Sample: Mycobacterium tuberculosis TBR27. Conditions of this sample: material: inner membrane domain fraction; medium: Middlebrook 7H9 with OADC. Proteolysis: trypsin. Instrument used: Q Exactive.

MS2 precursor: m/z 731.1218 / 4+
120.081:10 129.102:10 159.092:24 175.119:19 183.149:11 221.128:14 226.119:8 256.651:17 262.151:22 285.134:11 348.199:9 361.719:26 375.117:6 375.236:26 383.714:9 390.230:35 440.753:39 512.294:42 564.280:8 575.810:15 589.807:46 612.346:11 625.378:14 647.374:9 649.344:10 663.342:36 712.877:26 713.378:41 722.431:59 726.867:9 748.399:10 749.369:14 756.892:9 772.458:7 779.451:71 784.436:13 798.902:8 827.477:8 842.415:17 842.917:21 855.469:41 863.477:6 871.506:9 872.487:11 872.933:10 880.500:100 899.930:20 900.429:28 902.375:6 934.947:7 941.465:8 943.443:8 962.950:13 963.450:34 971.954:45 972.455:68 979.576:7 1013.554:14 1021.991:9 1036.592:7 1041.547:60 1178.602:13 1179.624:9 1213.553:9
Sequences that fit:
1. RIENVTAAWHFVSGDDSGVTGPLHISR	99%
Formula: C128H197N39O40; Calculated monoisotopic mass: 2920.4580 Da; Error: +0.0 ppm; Explained intensity: 87%; Cleavages seen: 19 of 26; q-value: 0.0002; Source protein: Uncharacterized GMC-type oxidoreductase Rv1279 (Rv1279, P9WMV5); Species: Mycobacterium tuberculosis; Observed mass: 2920.458 Da; Residues whose order the peaks leave open: R1-V5, T6-A7, S13-D15
Labelled peaks: 120.081 immonium F; 159.092 immonium W; 175.119 y1; 256.651 y4^2; 262.151 y2; 285.134 int. HF; 348.199 b6-H2O^2; 361.719 y6^2; 375.117 int. SGDD; 375.236 y3; 383.714 b7-H2O^2; 390.230 y7^2; 440.753 y8^2; 512.294 y4; 589.807 b10^2; 612.346 b5; 625.378 y5; 663.342 b11^2; 712.877 b12^2; 713.378 b12^2 13C; 722.431 y6; 726.867 p-NH3^4; 749.369 y15^2; 779.451 y7; 784.436 b7; 798.902 y16^2; 827.477 a8; 842.415 b15^2; 842.917 b15^2 13C; 855.469 b8; 863.477 y8-NH3; 880.500 y8; 899.930 b16^2; 900.429 b16^2 13C; 943.443 b17^2; 962.950 b18-H2O^2; 963.450 b18-NH3^2; 971.954 b18^2; 972.455 b18^2 13C; 979.576 y9; 1013.554 a9; 1036.592 y10; 1041.547 b9; 1178.602 b10; 1179.624 b10 13C